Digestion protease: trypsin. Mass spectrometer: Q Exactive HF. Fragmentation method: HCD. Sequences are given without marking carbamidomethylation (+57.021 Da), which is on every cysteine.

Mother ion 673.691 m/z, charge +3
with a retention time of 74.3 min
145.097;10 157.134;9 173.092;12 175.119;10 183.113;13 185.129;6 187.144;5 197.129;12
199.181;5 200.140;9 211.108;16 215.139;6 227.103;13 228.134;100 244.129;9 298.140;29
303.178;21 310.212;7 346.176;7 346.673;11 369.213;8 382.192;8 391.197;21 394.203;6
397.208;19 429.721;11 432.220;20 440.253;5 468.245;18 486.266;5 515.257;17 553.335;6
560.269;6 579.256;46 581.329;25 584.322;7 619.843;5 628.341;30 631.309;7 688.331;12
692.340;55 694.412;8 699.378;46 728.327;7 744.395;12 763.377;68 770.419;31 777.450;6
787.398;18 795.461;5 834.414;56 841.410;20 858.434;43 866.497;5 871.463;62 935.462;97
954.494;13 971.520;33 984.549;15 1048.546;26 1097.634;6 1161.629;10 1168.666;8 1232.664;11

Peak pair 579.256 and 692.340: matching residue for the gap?
Gap 113.084: leucine or isoleucine (L/I), residue mass 113.084.

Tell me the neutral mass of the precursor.
Using (m/z − 1.00728) × 3, the mass is 2018.051 Da.

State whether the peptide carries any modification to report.
Modified: yes (oxidation on M15).

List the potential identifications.
LNYPEAVALITAAIM(ox)EGAR
Assignment confidence: 99%

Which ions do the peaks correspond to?
int(TA-CO): 145.097
int(AL-CO): 157.134
int(TA): 173.092
y1: 175.119
int(AL): 185.129
int(IT-CO): 187.144
int(IT-H2O): 197.129
a2: 200.140
b2-NH3: 211.108
int(IT): 215.139
int(PE): 227.103
b2: 228.134
int(TAA): 244.129
int(PEA): 298.140
y3: 303.178
y6++: 346.673
y7++: 382.192
b3: 391.197
int(PEAV): 397.208
y4: 432.220
int(PEAVA): 468.245
y5-CH4SO: 515.257
y5: 579.256
int(PEAVAL): 581.329
y6-CH4SO: 628.341
b6: 688.331
y6: 692.340
y7-CH4SO: 699.378
y7: 763.377
y8-CH4SO: 770.419
b7: 787.398
y8: 834.414
b8-NH3: 841.410
b8: 858.434
y9-CH4SO: 871.463
y9: 935.462
b9-NH3: 954.494
b9: 971.520
y10-CH4SO: 984.549
y10: 1048.546
y11-CH4SO: 1097.634
y11: 1161.629
y12-CH4SO: 1168.666
y12: 1232.664

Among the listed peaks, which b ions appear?
b2, b3, b6, b7, b8 and b9.

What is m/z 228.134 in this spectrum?
At m/z 228.134 the ion is b2, which denotes the first 2 residues (LN), charge 1+.